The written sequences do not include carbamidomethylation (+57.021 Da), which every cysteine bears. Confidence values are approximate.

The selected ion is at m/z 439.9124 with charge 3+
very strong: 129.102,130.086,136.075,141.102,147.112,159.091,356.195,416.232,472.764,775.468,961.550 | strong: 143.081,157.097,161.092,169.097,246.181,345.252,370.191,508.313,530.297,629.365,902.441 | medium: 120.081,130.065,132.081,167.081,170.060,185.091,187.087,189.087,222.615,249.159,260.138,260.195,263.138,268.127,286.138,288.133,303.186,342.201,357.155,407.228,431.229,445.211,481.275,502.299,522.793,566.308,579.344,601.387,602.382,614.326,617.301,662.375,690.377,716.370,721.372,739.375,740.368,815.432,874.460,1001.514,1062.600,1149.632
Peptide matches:
  APSTWLT[-18.0106]AYVVK: 90%
Mods: dehydration on T7; Elemental formula: C64H96N14O16; Matched intensity: 70%; Protein: Complement C3 (C3, P01024); Residues: 1073-1084; Protein's organism: Homo sapiens; Order taken from the database: L6-T7
Explained peaks: y1-H2O 129.102; y1-NH3 130.086; imm Y 136.075; a2 141.102; y1 147.112; internal-PS-CO 157.097; imm W 159.091; internal-ST-CO 161.092; internal-PS-H2O 167.081; b2 169.097; internal-PS 185.091; internal-ST 189.087; y2 246.181; internal-TW-CO 260.138; internal-YV 263.138; internal-PST-H2O 268.127; internal-PST 286.138; internal-TW 288.133; y3 345.252; y11+++ 416.232; internal-LT[-18.0106]AY 431.229; y8-NH3++ 472.764; y8++ 481.275; y4 508.313; y9-H2O++ 522.793; y10-H2O++ 566.308; y5 579.344; b7-H2O 721.372; b7 739.375; y7 775.468; y8 961.550; y9 1062.600; y10 1149.632

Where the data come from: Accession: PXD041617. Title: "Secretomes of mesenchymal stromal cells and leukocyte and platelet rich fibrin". Source organism: Homo sapiens. Conditions of this sample: material: L-PRF conditioned medium; extract: conditioned medium, 3 kDa ultrafiltration. Enzyme used for proteolysis: trypsin. Recorded with HCD fragmentation (instrument: LTQ Orbitrap Elite).